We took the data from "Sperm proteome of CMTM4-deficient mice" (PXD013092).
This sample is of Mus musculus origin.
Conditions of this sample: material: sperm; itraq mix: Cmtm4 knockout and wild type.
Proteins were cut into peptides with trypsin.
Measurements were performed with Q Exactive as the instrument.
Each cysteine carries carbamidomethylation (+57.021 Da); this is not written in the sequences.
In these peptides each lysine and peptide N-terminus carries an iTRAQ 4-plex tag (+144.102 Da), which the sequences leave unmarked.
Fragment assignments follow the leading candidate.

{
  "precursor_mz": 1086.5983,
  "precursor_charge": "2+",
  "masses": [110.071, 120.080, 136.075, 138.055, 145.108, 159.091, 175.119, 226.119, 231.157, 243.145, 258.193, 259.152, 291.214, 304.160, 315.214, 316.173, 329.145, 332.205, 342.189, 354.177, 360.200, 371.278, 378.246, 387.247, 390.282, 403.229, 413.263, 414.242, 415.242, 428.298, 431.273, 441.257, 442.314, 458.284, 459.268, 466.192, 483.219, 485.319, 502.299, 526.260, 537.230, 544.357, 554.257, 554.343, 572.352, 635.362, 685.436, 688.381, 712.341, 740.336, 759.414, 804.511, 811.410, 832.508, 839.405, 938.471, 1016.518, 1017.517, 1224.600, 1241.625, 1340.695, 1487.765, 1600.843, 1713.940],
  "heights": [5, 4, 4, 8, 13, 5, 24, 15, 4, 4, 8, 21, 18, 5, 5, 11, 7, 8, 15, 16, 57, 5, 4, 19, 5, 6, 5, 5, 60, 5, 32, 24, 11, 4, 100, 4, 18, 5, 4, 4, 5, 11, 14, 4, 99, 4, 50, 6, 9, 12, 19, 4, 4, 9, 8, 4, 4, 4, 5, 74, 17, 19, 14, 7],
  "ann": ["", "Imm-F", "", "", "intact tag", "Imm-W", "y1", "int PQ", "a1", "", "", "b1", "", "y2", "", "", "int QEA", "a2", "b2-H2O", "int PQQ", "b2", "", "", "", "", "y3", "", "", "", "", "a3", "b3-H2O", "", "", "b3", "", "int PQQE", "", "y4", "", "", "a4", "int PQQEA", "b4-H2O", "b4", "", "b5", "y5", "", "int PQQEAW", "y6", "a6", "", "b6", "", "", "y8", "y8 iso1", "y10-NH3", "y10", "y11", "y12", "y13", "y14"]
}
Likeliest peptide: NTVILFVPQQEAWVVER, 99%
Mods: only the fixed ones | Formula: C98[13C]3H158N25[15N]O27 | Calculated mass: 2171.1861 Da | Explained intensity: 76% | Backbone bonds with an ion: 14 of 16 | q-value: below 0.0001 | Precursor neutral mass: 2171.182 Da | Residues whose order the peaks leave open: P8-Q9, Q10-E11